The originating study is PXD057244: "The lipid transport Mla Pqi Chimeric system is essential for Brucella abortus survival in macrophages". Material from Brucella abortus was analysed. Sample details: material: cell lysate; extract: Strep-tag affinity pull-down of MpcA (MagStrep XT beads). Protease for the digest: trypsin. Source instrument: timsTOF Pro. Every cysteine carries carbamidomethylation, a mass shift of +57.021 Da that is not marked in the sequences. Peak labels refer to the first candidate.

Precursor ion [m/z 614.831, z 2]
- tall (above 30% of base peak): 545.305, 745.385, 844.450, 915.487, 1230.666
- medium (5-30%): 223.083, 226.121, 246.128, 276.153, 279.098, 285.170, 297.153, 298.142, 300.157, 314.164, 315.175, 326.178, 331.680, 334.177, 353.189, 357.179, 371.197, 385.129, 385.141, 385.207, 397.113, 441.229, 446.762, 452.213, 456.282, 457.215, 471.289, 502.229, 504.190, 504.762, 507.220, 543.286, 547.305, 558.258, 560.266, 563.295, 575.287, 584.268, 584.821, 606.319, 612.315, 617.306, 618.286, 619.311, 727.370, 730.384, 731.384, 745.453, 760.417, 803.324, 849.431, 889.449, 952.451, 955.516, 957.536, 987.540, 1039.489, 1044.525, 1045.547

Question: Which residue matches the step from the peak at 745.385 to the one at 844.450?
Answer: Difference 99.065, in line with valine (V) (residue mass 99.068).

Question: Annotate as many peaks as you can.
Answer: y(6) (745.385) | y(8) (915.487) | y(7) (844.450) | y(4) (545.305) | b(4) (385.207) | y(9) (1044.525) | y(5)-NH3 2+ (300.157) | precursor-NH3 2+ (606.319) | y(6)-H2O (727.370)

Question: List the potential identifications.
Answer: ALEAVEAELQR (0.99)

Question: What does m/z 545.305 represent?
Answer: The ion y(4) gives the peak at m/z 545.305; it corresponds to the last 4 residues (ELQR), charge 1+.

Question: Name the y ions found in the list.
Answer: y4, y6, y7, y8 and y9.

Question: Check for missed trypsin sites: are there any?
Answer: No, none.

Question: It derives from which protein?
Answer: Bifunctional glutamine synthetase adenylyltransferase/adenylyl-removing enzyme (glnE, Q57EC6), residues 567 to 577.